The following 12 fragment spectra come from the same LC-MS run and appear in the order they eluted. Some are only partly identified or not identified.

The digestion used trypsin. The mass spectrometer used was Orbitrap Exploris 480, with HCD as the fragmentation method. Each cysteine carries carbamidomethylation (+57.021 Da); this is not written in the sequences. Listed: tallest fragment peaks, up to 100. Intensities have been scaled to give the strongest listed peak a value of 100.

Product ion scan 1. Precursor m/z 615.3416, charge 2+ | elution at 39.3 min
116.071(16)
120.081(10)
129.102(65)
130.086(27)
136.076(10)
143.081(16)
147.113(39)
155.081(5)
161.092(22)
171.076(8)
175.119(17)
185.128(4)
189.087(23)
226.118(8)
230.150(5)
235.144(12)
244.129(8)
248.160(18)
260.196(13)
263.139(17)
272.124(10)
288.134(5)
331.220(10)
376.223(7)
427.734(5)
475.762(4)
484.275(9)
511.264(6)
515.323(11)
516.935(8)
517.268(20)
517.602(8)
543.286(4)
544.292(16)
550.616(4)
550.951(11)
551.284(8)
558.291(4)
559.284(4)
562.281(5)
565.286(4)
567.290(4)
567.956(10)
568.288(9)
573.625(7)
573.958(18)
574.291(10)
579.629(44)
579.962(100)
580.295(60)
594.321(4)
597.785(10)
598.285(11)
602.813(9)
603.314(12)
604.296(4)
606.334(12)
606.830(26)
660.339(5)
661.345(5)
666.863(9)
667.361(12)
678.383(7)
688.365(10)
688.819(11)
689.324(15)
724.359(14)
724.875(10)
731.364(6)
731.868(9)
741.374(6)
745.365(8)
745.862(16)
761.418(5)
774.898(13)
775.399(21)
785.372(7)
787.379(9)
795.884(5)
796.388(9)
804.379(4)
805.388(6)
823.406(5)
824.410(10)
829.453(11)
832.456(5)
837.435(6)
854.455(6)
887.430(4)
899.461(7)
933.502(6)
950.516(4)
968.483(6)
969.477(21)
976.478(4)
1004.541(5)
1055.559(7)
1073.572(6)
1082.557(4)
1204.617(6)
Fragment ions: 175.12 y1; 331.22 y2; 741.37 y6; 854.46 y7; 427.73 y7++; 484.28 y8++; 263.14 b2; 376.22 b3; 899.46 b8; 1055.56 b9; 837.44 y7-NH3; 950.52 y8-NH3; 475.76 y8-NH3++; 235.14 a2; 606.33 precursor-H2O++; 606.83 precursor-NH3++; 136.08 Imm-Y
Sequences that fit:
1) YVILGHSERR (highly likely, 90%)

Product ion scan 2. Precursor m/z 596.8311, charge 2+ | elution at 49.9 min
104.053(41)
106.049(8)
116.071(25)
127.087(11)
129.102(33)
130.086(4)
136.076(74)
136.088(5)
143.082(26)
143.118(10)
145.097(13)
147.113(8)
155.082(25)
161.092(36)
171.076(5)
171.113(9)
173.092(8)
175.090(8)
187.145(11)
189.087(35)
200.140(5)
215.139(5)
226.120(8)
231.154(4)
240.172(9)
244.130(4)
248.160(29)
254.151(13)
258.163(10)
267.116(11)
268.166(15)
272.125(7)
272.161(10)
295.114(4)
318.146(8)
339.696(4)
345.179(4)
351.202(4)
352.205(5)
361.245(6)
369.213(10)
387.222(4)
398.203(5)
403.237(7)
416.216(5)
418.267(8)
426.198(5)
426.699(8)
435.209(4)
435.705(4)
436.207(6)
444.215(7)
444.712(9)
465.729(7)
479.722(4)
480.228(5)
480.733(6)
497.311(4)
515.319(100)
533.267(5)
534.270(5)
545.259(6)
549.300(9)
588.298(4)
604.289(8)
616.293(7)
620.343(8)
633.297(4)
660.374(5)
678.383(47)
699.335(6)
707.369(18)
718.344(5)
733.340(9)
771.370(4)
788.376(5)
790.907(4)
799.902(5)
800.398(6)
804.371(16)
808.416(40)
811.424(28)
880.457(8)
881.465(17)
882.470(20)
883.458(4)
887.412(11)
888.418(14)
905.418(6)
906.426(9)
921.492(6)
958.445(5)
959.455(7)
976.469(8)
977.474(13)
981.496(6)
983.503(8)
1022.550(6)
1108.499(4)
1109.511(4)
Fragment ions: 549.30 y5; 620.34 y6; 707.37 y7; 808.42 y8; 1022.55 y10; 171.11 b2; 272.16 b3; 345.18 y7-H2O++; 254.15 b3-H2O; 143.12 a2
Sequences that fit:
1) GITITSAATTTR (highly likely, 90%)
Further peaks fit a co-eluting peptide: STTDKAEATAMYPGITK, charge 3, m/z 595.63; its peaks: 147.11 y1; 189.09 b2; 248.16 y2; 361.25 y3; 418.27 y4; 515.32 y5; 678.38 y6; 733.34 b7; 804.37 b8; 880.46 y8; 905.42 b9

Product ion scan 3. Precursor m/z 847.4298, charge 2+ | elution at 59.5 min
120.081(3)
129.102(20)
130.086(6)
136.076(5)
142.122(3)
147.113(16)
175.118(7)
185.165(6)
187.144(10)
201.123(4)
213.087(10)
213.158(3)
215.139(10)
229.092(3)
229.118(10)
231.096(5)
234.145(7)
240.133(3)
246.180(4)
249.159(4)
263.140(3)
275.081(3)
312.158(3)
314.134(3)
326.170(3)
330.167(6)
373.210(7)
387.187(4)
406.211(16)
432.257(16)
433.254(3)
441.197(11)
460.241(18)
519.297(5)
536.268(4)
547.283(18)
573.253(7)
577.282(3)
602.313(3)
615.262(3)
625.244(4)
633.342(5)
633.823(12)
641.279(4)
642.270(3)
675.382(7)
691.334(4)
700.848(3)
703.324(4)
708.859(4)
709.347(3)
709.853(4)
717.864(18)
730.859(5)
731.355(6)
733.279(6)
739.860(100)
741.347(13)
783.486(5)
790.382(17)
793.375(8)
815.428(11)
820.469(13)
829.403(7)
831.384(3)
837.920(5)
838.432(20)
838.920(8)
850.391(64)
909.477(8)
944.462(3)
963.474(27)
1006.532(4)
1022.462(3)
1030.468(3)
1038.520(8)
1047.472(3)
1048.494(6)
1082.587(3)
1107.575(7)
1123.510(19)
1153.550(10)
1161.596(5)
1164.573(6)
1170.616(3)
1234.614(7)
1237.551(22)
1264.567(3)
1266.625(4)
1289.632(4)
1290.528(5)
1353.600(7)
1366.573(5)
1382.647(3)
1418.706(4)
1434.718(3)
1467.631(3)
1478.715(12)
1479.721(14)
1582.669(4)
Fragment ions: 147.11 y1; 234.15 y2; 460.24 y4; 703.32 y7; 831.38 y8; 944.46 y9; 1353.60 y12; 741.35 y13++; 213.16 b2; 1234.61 b11; 730.86 b13++; 129.10 y1-H2O; 130.09 y1-NH3; 615.26 y6-NH3; 709.35 y13-CH4SO++; 1170.62 b11-CH4SO; 185.17 a2; 815.43 precursor-CH4SO++; 838.92 precursor-NH3++; 120.08 Imm-F; 709.85 y13-CH4SO++ iso1; 731.36 b13++ iso1
Sequences that fit:
1) VIKDFM[Oxidation]IQAGDPESK (almost certain, 99%)
Further peaks fit a co-eluting peptide: IDTENCIGCNICVK, charge 2, m/z 848.38; its peaks: 229.12 b2; 246.18 y2; 330.17 b3; 406.21 y3; 519.30 y4; 573.25 b5; 633.34 y5; 733.28 b6; 793.38 y6; 850.39 y7; 963.47 y8; 1123.51 y9; 1237.55 y10; 1467.63 y12; 1582.67 y13

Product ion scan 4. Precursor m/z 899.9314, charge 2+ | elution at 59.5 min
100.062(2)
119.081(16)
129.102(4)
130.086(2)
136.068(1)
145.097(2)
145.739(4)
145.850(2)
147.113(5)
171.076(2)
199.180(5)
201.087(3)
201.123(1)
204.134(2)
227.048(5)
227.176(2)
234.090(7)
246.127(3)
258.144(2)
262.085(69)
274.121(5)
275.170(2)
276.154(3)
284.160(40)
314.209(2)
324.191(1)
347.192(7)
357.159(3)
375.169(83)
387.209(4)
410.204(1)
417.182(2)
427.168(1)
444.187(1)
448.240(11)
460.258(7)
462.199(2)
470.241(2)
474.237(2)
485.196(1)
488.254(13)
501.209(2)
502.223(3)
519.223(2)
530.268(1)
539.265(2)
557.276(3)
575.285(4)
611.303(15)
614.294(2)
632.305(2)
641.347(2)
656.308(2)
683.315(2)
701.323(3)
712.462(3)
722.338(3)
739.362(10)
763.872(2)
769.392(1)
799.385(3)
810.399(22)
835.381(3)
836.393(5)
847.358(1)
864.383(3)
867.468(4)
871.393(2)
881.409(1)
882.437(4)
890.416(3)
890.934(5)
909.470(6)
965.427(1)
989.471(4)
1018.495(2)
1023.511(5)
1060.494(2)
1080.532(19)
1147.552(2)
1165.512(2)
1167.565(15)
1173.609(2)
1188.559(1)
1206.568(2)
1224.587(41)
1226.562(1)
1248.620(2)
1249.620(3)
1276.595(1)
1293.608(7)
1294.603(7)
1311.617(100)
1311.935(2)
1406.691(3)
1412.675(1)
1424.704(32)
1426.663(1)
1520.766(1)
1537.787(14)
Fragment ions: 147.11 y1; 276.15 y2; 347.19 y3; 448.24 y4; 611.30 y5; 739.36 y6; 810.40 y7; 909.47 y8; 1023.51 y9; 1080.53 y10; 1167.57 y11; 1224.59 y12; 1311.62 y13; 656.31 y13++; 1424.70 y14; 1537.79 y15; 769.39 y15++; 262.09 b2; 375.17 b3; 488.25 b4; 575.29 b5; 632.31 b6; 989.47 b10; 1188.56 b12; 129.10 y1-H2O; 130.09 y1-NH3; 258.14 y2-H2O; 722.34 y6-NH3; 1206.57 y12-H2O; 1293.61 y13-H2O; 1406.69 y14-H2O; 1520.77 y15-NH3; 357.16 b3-H2O; 470.24 b4-H2O; 557.28 b5-H2O; 614.29 b6-H2O; 701.32 b7-H2O; 234.09 a2; 460.26 a4; 890.93 precursor-H2O++; 199.18 internal LI-CO; 201.09 internal AE; 201.12 internal IS; 227.18 internal LI; 246.13 internal CL-CO; 274.12 internal CL; 314.21 internal LIS; 387.21 internal CLI; 474.24 internal CLIS; 1294.60 y13-H2O iso1
Sequences that fit:
1) TCLISGSGNVAQYTAEK (almost certain, 99%)

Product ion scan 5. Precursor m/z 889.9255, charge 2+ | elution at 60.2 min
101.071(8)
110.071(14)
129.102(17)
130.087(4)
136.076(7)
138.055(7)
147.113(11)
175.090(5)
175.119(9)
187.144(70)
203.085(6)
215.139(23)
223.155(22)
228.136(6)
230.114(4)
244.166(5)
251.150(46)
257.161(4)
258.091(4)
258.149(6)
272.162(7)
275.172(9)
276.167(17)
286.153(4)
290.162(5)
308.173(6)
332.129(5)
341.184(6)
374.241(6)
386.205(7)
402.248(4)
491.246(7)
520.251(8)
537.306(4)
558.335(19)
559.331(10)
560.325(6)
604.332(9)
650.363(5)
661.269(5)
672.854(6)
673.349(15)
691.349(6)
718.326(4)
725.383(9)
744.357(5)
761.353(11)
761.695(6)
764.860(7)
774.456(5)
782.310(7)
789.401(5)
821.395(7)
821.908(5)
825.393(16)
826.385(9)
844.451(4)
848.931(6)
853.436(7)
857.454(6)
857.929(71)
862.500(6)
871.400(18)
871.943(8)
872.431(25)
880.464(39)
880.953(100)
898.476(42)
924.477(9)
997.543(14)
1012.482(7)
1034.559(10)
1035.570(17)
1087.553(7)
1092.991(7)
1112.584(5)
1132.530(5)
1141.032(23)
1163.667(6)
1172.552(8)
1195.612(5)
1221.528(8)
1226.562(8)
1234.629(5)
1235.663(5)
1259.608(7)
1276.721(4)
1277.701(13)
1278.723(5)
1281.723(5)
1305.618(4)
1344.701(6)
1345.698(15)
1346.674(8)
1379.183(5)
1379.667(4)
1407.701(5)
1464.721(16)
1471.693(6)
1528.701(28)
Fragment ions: 175.12 y1; 558.34 y6; 898.48 y10; 997.54 y11; 1112.58 y12; 1259.61 y13; 1471.69 y15; 1528.70 y16; 764.86 y16++; 821.40 y17++; 251.15 b2; 308.17 b3; 520.25 b5; 782.31 b7; 1221.53 b12; 880.46 y10-H2O; 1195.61 y13-CH4SO; 789.40 y17-CH4SO++; 290.16 b3-H2O; 223.16 a2; 857.93 precursor-CH4SO++; 110.07 Imm-H
Sequences that fit:
1) HLGPDM[Oxidation]DVPAGDIGVGGR (almost certain, 99%)

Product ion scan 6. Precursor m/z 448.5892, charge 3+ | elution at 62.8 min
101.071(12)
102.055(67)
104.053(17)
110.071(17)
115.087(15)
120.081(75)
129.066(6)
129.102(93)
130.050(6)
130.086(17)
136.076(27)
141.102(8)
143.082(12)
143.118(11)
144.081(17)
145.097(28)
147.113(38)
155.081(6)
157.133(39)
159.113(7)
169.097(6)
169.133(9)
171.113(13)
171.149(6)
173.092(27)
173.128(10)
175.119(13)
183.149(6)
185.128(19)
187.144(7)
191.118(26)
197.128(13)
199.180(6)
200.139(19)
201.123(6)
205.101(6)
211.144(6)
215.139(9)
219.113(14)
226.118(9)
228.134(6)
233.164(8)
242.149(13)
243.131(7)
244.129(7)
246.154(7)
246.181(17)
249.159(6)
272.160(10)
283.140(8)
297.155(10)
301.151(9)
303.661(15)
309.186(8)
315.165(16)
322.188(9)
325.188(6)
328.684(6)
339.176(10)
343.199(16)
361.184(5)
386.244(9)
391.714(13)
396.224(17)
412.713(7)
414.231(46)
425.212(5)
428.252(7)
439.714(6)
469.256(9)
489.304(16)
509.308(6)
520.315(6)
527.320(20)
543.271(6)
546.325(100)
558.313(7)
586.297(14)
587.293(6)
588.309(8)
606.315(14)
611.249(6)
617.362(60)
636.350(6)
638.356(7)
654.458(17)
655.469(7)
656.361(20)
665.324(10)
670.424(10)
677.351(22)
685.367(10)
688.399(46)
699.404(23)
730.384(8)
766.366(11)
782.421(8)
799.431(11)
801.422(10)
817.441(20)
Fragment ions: 147.11 y1; 246.18 y2; 173.13 y3++; 489.30 y5; 546.33 y6; 617.36 y7; 309.19 y7++; 688.40 y8; 817.44 y9; 173.09 b2; 272.16 b3; 343.20 b4; 414.23 b5; 527.32 b6; 656.36 b7; 129.10 y1-H2O; 130.09 y1-NH3; 799.43 y9-H2O; 155.08 b2-H2O; 325.19 b4-H2O; 396.22 b5-H2O; 509.31 b6-H2O; 638.36 b7-H2O; 145.10 a2; 226.12 internal GSV-H2O; 242.15 internal AVA; 244.13 internal GSV; 301.15 internal GGSV; 102.06 Imm-E
Sequences that fit:
1) TAVAAIEAAGGSVVK (almost certain, 99%)

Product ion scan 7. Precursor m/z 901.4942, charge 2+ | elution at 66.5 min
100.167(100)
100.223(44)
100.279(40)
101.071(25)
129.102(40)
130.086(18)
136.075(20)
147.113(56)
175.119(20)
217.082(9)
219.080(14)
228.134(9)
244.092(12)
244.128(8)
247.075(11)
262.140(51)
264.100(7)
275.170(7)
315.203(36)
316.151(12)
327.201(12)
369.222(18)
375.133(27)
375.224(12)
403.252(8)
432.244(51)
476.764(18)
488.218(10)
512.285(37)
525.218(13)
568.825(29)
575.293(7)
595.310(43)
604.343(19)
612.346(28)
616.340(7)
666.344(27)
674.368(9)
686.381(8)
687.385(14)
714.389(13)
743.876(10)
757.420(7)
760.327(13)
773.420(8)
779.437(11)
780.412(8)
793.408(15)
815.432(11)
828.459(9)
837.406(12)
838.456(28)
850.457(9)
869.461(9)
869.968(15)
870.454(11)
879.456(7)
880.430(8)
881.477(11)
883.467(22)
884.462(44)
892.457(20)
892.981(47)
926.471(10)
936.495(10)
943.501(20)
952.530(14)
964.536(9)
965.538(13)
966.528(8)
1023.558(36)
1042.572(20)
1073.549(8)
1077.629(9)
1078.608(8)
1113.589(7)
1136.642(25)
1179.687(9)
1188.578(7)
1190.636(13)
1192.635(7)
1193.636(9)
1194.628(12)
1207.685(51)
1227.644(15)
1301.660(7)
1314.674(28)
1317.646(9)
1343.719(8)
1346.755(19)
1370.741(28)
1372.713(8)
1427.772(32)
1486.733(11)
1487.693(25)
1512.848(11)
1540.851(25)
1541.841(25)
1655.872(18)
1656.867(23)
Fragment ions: 147.11 y1; 262.14 y2; 375.22 y3; 432.24 y4; 595.31 y5; 666.34 y6; 779.44 y7; 850.46 y8; 1190.64 y12; 612.35 b5; 881.48 b8; 952.53 b9; 476.76 b9++; 1023.56 b10; 512.29 b10++; 1136.64 b11; 568.83 b11++; 1207.69 b12; 604.34 b12++; 1370.74 b13; 1427.77 b14; 714.39 b14++; 1540.85 b15; 1655.87 b16; 129.10 y1-H2O; 130.09 y1-NH3; 244.13 y2-H2O; 1301.66 y13-H2O; 1179.69 a12; 1512.85 a15; 892.98 precursor-NH3++; 244.09 internal NE; 327.20 internal IVN; 136.08 Imm-Y; 1656.87 b16 iso1
Sequences that fit:
1) RIVNEPTAAALAYGLDK (about even, 50%)
2) RIVNEPTAAALAYGIDK (about even, 50%)
These differ only by I and L, which have the same mass.

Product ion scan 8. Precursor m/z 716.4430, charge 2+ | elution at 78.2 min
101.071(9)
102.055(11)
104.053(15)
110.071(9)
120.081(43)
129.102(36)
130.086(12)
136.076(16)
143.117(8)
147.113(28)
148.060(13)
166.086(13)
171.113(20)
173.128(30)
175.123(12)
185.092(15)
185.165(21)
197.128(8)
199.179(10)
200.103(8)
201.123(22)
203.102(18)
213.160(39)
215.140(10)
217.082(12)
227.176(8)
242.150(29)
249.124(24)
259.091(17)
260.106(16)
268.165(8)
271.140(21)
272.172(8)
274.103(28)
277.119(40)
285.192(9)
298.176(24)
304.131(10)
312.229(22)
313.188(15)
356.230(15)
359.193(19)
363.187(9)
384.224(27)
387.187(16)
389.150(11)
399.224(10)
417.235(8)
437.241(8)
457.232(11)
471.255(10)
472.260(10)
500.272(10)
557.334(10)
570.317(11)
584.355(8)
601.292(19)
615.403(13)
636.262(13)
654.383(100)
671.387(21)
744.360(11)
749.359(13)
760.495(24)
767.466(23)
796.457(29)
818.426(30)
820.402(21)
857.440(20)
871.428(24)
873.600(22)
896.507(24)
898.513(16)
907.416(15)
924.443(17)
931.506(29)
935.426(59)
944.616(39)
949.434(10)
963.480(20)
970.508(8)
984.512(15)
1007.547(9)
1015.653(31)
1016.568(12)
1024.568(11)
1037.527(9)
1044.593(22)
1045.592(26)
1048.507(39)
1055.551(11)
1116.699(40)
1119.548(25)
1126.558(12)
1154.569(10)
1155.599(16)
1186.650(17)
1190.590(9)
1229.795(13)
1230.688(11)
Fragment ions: 147.11 y1; 760.50 y7; 944.62 y9; 1015.65 y10; 1116.70 y11; 1229.80 y12; 615.40 y12++; 203.10 b2; 417.24 b4; 129.10 y1-H2O; 130.09 y1-NH3; 185.09 b2-H2O; 298.18 b3-H2O; 399.22 b4-H2O; 654.38 b7-H2O
Sequences that fit:
1) TTLTAAITTVLAKK (highly likely, 90%)
Further peaks fit a co-eluting peptide: LGAAAIDAIM[Oxidation]EGQR, charge 2, m/z 716.37; its peaks: 171.11 b2; 242.15 b3; 313.19 b4; 384.22 b5; 749.36 y6; 796.46 b9; 820.40 y7; 935.43 y8; 1048.51 y9; 1119.55 y10; 1190.59 y11

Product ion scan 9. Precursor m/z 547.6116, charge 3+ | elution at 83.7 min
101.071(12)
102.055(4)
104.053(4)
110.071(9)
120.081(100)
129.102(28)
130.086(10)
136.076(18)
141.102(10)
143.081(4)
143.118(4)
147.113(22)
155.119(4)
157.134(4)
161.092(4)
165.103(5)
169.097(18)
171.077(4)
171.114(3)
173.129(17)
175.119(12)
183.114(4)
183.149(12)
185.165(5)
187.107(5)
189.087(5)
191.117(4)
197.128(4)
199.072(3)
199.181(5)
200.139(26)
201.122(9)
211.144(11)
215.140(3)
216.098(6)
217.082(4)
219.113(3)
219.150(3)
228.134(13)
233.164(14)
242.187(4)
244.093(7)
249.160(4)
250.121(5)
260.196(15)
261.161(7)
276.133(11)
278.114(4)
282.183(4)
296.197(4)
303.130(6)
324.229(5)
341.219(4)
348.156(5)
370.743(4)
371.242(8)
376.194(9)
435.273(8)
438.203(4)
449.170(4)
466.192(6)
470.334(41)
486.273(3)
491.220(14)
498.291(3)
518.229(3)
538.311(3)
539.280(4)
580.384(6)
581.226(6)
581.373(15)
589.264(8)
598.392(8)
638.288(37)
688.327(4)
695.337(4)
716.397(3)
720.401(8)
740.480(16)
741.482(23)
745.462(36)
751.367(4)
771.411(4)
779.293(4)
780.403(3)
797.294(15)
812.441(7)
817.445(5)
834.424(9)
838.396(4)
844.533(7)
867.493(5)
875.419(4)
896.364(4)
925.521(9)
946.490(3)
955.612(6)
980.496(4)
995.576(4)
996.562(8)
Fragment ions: 147.11 y1; 260.20 y2; 470.33 y4; 598.39 y5; 745.46 y6; 844.53 y7; 189.09 b2; 303.13 b3; 466.19 b4; 797.29 b7; 896.36 b8; 129.10 y1-H2O; 130.09 y1-NH3; 242.19 y2-H2O; 171.08 b2-H2O; 449.17 b4-NH3; 161.09 a2; 324.23 internal PIL; 486.27 internal FQPI; 101.07 Imm-Q; 120.08 Imm-F; 136.08 Imm-Y
Sequences that fit:
1) TSNYDTDVFQPILK (highly likely, 90%)
2) TSNYDTDVFQPIIK (less likely, 10%)
These differ only by I and L, which have the same mass.

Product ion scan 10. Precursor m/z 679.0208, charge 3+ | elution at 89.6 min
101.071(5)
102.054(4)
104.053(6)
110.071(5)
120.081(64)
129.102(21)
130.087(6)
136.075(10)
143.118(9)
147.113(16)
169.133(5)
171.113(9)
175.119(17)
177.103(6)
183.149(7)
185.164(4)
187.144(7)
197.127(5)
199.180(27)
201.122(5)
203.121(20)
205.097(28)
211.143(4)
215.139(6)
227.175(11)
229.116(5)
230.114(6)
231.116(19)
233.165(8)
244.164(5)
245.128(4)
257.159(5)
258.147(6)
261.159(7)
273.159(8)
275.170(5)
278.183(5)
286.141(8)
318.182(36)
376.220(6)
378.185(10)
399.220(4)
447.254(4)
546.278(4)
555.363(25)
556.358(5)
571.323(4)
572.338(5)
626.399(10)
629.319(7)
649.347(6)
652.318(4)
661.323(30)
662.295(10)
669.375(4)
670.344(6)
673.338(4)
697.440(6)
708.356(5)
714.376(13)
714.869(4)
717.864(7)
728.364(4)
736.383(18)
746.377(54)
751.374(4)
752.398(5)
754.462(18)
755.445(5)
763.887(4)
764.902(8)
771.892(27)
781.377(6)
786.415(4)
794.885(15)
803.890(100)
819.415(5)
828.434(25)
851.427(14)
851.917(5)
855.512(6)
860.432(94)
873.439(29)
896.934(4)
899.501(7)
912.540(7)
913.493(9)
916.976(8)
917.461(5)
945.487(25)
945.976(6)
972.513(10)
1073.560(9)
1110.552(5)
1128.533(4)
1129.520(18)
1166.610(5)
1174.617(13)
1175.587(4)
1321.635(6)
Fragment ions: 175.12 y1; 555.36 y5; 278.18 y5++; 626.40 y6; 697.44 y7; 754.46 y8; 855.51 y9; 912.54 y10; 231.12 b2; 378.19 b3; 851.43 b8; 1166.61 y14-H2O; 649.35 y15-H2O++; 763.89 y18-H2O++; 203.12 a2; 673.34 precursor-NH3+++; 230.11 internal TAG; 104.05 Imm-M; 120.08 Imm-F
Sequences that fit:
1) MVFITAGMGGGTGTGAAPVIAR (highly likely, 90%)
Further peaks fit a co-eluting peptide: FGILDGLM[Oxidation]TTVHSTTATQK, charge 3, m/z 679.68; its peaks: 147.11 y1; 205.10 b2; 275.17 y2; 318.18 b3; 376.22 y3; 447.25 y4; 736.38 y7; 873.44 y8; 972.51 y9; 1073.56 y10; 1174.62 y11

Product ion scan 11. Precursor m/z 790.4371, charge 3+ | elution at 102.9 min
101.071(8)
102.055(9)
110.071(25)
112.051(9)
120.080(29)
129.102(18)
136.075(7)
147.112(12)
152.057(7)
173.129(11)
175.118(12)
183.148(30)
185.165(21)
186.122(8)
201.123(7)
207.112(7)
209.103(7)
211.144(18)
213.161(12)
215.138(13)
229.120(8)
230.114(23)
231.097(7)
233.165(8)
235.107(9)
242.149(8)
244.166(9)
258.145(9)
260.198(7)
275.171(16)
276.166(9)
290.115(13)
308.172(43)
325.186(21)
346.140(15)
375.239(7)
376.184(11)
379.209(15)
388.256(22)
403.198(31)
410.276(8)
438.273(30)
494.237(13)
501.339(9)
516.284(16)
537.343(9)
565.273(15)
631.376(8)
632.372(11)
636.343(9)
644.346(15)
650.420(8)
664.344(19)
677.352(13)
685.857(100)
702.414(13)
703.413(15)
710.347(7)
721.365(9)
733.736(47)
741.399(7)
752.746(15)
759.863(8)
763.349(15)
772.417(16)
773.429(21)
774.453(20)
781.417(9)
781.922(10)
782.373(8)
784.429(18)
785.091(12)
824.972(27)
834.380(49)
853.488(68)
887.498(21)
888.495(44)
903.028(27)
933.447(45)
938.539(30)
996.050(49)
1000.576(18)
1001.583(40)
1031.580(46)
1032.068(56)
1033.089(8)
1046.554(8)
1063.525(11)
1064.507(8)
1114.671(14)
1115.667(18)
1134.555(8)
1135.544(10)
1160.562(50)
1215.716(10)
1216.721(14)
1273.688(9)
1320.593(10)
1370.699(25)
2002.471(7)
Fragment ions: 175.12 y1; 375.24 y3; 824.97 y15++; 853.49 y16++; 903.03 y17++; 938.54 y18++; 996.05 y19++; 1031.58 y20++; 733.74 y21+++; 752.75 y22+++; 308.17 b3; 379.21 b4; 494.24 b5; 565.27 b6; 664.34 b7; 721.37 b8; 636.34 a7; 784.43 precursor-H2O+++; 242.15 internal GIA; 325.19 internal AVGP; 101.07 Imm-Q; 110.07 Imm-H
Sequences that fit:
1) LGHADAVGPILQGIARPVNDLSR (highly likely, 90%)
Further peaks fit a co-eluting peptide: FSETLLNAAELITR, charge 2, m/z 789.43; its peaks: 235.11 b2; 276.17 y2; 631.38 y5; 702.41 y6; 887.50 y8; 1000.58 y9

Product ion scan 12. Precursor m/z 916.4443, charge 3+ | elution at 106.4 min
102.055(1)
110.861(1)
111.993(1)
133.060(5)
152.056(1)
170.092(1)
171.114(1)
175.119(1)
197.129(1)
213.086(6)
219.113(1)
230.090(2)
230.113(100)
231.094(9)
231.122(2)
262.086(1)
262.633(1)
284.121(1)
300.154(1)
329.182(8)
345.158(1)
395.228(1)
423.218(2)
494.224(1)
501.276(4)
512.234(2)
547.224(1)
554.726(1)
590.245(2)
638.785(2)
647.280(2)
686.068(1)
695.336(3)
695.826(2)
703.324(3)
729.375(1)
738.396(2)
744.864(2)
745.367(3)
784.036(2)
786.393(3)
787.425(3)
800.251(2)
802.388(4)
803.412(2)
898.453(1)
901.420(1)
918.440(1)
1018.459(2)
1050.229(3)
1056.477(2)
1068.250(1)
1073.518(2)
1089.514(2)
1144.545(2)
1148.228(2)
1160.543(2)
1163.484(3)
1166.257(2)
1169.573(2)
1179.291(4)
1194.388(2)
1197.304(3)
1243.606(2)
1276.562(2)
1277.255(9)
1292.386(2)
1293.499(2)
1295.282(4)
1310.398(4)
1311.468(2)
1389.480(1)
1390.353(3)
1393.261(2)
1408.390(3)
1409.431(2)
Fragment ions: 175.12 y1; 501.28 y4; 745.37 y6; 802.39 y7; 1018.46 y9; 1089.51 y10; 1160.54 y11; 345.16 b3; 1163.48 b12; 1276.56 b13
Sequences that fit:
1) NMVTGAAQM[Oxidation]DGAIIVVAATDGPM[Oxidation]PQTR (about even, 45%)
2) NM[Oxidation]VTGAAQMDGAIIVVAATDGPM[Oxidation]PQTR (less likely, 30%)
3) NM[Oxidation]VTGAAQM[Oxidation]DGAIIVVAATDGPMPQTR (less likely, 10%)
These differ only in where the modification sits.